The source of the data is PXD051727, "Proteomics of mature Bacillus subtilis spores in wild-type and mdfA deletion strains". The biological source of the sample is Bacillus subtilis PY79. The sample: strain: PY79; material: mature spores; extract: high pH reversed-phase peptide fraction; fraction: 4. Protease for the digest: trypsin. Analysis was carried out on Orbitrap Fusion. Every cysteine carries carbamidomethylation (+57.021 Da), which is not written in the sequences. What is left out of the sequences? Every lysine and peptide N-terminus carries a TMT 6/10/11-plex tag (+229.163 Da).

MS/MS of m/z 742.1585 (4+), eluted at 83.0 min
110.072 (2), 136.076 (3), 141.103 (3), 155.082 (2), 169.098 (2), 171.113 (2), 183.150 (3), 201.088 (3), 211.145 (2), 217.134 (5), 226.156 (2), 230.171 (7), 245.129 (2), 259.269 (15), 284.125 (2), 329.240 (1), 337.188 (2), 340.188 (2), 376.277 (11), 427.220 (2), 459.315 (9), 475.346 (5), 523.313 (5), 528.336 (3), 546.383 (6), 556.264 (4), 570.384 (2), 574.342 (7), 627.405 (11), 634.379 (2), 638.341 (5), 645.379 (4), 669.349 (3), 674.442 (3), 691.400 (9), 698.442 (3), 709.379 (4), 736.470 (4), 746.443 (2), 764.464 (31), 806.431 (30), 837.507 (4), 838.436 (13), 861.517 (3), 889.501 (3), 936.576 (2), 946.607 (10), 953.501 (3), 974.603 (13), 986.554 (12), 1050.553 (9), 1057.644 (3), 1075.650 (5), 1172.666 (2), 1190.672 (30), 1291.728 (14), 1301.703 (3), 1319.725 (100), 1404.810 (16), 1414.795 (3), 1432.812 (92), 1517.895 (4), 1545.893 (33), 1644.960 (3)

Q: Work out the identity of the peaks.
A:
1319.73,b10
1432.81,b11
1545.89,b12
764.46,b5
806.43,y5
1190.67,b9
1404.81,a11
1291.73,a10
974.60,b7
986.55,y7-CH4SO
627.41,b4
376.28,y1
946.61,a7
459.32,y2-CH4SO
1050.55,y7
230.17,whole tag
574.34,y3-CH4SO
217.13,int. PF-CO
638.34,y3
1075.65,b8
523.31,y2
1517.90,a12
645.38,y4-CH4SO
736.47,a5
556.26,int. PITDE
709.38,y4
1414.80,b11-H2O
1644.96,b13
889.50,y6-CH4SO
669.35,int. PITDEL
953.50,y6
1057.64,b8-H2O
861.52,b6
141.10,int. AP-CO
183.15,int. PI-CO
1301.70,b10-H2O
528.34,b3
201.09,int. AE
427.22,int. PITD
169.10,int. AP
1172.67,b9-H2O
245.13,int. PF
110.07,immonium H
284.13,int. PAD
171.11,int. AV
211.15,int. PI
329.24,b1

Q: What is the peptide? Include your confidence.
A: VQAVHPITDELIVAEAPFPADM(+15.99)K, almost certain

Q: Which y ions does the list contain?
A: y1, y2, y3, y4, y5, y6 and y7.

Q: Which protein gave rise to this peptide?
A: Uncharacterized RNA pseudouridine synthase YhcT (yhcT, P54604), residues 272 to 294.

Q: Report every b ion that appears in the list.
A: b1, b3, b4, b5, b6, b7, b8, b9, b10, b11, b12 and b13.